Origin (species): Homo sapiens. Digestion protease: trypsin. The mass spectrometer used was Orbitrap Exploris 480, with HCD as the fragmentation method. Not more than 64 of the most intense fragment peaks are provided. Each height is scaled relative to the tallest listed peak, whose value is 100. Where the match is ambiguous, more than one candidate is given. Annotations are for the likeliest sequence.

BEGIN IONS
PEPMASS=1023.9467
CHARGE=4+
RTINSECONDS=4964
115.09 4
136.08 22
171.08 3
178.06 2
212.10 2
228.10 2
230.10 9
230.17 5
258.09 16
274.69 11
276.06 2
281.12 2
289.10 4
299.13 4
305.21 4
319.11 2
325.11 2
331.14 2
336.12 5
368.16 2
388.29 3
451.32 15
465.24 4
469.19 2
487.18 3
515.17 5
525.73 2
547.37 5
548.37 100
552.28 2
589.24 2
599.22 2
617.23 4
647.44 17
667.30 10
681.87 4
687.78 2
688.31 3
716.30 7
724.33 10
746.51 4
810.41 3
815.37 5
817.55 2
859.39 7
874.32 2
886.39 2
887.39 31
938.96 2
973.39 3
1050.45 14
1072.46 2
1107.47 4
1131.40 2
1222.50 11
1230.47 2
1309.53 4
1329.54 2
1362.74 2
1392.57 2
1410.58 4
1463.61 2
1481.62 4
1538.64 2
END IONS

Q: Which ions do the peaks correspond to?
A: 451.32 -> y1+ +K(tmtpro), 548.37 -> y2+ +P, 274.69 -> y2++, 647.44 -> y3+ +V, 746.51 -> y4+ +V, 817.55 -> y5+ +A, 1362.74 -> y11+, 681.87 -> y11++, 810.41 -> y13++ +PC(cam), 938.96 -> y15++ +PC(cam), 465.24 -> b1+ +(tmtpro)-C(cam), 552.28 -> b2+ +S, 667.30 -> b3+ +D, 724.33 -> b4+ +G, 887.39 -> b5+ +Y, 1050.45 -> b6+ +Y, 1107.47 -> b7+ +G, 1222.50 -> b8+ +D, 1309.53 -> b9+ +S, 1410.58 -> b10+ +T, 1481.62 -> b11+ +A, 1538.64 -> b12+ +G, 1392.57 -> b10-H2O+, 1463.61 -> b11-H2O+, 859.39 -> a5+, 212.10 -> int. PGG, 230.10 -> int. PC(cam)-CO, 258.09 -> int. PC(cam), 276.06 -> int. DC(cam), 289.10 -> int. C(cam)Q, 299.13 -> int. PGGS, 319.11 -> int. SC(cam)A, 331.14 -> int. C(cam)AV, 336.12 -> int. DGY, 469.19 -> int. PC(cam)PGG, 515.17 -> int. PC(cam)PC(cam), 136.08 -> imm(Y), 305.21 -> intact tag

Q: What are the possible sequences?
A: (tmtpro)-C(cam)SDGYYGDSTAGTSSDC(cam)QPC(cam)PC(cam)PGGSSC(cam)AVVPK(tmtpro)
Est. probability: 0.99
Next best: -

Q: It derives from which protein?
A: Laminin subunit gamma-1 (LAMC1, P11047), residues 754 to 786.

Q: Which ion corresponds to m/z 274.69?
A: The peak at m/z 274.69 comes from y2++, that is, the last 2 residues (PK), charge 2+.